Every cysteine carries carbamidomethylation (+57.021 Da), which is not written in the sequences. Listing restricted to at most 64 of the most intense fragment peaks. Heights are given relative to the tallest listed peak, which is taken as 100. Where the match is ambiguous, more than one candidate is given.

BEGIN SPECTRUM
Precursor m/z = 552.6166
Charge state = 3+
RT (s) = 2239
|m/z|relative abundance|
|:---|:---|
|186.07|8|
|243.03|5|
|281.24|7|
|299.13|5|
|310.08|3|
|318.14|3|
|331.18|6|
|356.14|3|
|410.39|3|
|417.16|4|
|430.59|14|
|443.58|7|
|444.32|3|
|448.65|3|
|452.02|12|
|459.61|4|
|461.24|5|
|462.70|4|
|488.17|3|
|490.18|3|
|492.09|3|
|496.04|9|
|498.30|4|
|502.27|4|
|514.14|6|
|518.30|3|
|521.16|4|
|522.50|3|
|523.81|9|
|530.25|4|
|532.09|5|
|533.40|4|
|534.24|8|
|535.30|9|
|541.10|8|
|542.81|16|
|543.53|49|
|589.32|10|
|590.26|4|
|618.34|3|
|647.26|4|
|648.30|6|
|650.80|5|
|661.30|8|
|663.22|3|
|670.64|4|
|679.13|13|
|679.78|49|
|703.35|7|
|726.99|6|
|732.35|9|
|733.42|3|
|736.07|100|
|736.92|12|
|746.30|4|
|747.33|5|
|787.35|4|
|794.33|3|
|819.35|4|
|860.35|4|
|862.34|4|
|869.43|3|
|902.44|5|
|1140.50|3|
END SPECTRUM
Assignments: y14++ = 736.07, y13++ = 679.78, y7 = 732.35, b2 = 186.07, y6 = 661.30, b3-H2O = 281.24, y3 = 331.18, b3 = 299.13, y12++ = 650.80, b8 = 787.35, b9++ = 462.70, y8 = 869.43, b4 = 356.14, y4 = 444.32, y7 13C = 733.42
Best match: GKLGGTCLHAGCIPSK
P(correct): 0.99
Not ruled out: none
Modified residues: only the fixed ones; Elemental formula: C69H118N22O21S2; Backbone bonds with an ion: 8 of 15; Protein: Dihydrolipoyl dehydrogenase (HNR31_000138, A0A7W0BYF8); Organism: Thermaerobacillus caldiproteolyticus; Observed mass: 1654.828 Da; Stretches of unproven order: G1-K2, G5-L8, G11-C12, P14-K16

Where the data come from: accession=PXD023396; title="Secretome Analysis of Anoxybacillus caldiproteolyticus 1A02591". The biological material was derived from Thermaerobacillus caldiproteolyticus. The sample: strain: 1A02591; material: culture supernatant (secretome); medium: casein medium (0.3% casein, 0.2% yeast extract, artificial seawater, pH 7.5); time: 12 h growth at 55°C; extract: TCA/acetone precipitated proteins, trypsin digest; genome: JAEILW000000000. Digestion enzyme: trypsin. Measured on LTQ Orbitrap Elite (CID). Fragment m/z values are accurate only to about 0.5.